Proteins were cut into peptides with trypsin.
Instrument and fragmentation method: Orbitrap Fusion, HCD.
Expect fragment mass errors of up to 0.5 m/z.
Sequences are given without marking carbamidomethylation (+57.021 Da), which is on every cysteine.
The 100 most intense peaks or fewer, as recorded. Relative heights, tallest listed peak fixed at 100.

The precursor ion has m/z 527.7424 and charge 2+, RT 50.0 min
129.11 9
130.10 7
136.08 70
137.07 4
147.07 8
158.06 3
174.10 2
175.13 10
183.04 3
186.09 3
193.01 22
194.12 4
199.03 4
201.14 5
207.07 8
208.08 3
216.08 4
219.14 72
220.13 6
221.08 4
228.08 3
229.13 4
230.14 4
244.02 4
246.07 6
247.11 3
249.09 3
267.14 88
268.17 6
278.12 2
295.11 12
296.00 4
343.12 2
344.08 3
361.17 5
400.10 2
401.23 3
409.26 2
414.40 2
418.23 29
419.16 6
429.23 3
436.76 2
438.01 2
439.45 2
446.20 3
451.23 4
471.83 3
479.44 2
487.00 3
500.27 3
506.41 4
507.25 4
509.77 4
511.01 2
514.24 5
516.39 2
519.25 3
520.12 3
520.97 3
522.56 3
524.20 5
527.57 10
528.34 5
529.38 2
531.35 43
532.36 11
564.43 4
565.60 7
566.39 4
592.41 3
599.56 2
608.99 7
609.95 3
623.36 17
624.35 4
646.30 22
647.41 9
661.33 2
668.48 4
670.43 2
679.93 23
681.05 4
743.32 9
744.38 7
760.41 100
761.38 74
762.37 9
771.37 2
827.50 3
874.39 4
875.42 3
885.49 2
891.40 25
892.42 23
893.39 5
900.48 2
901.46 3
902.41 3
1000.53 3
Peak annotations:
- y1, 175.13
- y2, 361.17
- y3, 418.23
- y4, 531.35
- y5, 646.30
- y6, 760.41
- y7, 891.40
- b2, 295.11
- b3, 409.26
- b4, 524.20
- y1-NH3, 158.06
- y3-NH3, 401.23
- y4-NH3, 514.24
- y6-NH3, 743.32
- y7-NH3, 874.39
- a2, 267.14
- y3 isotope, 419.16
- y4 isotope, 532.36
- y5 isotope, 647.41
- y7-NH3 isotope, 875.42
Best candidate: YMNDIGWR
Assignment confidence: 99%
Modified residues: none; Molecular formula: C47H67N13O13S; Calculated monoisotopic mass: 1053.4702 Da; Share of listed intensity explained: 40%; Bonds covered: 7 of 7; Observed mass: 1053.470 Da